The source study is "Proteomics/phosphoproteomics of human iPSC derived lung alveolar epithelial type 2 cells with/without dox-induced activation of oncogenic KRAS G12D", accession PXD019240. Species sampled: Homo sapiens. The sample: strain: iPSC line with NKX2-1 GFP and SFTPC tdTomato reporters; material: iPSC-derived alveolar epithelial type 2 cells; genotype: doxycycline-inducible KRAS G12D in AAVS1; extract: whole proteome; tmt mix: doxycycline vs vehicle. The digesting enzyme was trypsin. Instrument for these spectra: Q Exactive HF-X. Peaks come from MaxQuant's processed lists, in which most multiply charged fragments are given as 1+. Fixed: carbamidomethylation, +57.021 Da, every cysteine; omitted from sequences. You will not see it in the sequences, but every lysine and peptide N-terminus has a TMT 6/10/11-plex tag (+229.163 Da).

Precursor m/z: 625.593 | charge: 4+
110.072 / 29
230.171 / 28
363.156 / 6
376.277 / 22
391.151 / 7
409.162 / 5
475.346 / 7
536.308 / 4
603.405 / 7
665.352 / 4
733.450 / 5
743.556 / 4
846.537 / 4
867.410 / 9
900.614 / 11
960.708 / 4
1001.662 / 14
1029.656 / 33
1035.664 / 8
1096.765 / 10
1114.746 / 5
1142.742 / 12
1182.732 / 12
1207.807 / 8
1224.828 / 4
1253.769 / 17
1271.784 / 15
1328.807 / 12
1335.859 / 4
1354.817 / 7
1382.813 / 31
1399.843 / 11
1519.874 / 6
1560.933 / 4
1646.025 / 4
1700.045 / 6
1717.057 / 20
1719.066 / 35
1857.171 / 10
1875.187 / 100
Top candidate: TFKTVFAEHISDECK
Confidence: 99%
Could also be: n/a
Mods: only the fixed ones
Calculated mass: 2498.3448 Da
Backbone bonds with an ion: 9 of 14
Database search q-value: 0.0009
Protein: Large ribosomal subunit protein uL3 (RPL3, P39023)
Residues: 101-115
Organism: Homo sapiens
Neutral mass: 2498.343 Da
Residues the ladder does not order: T1-V5, S11-D12
Annotated peaks: b(8) = 1382.813, Imm-H = 110.072, tag ion = 230.171, y(1) = 376.277, b(7) = 1253.769, b(6) = 1182.732, y(5) = 867.410, b(5) = 1035.664, a(8) = 1354.817, b(9) = 1519.874, y(2) = 536.308, y(3) = 665.352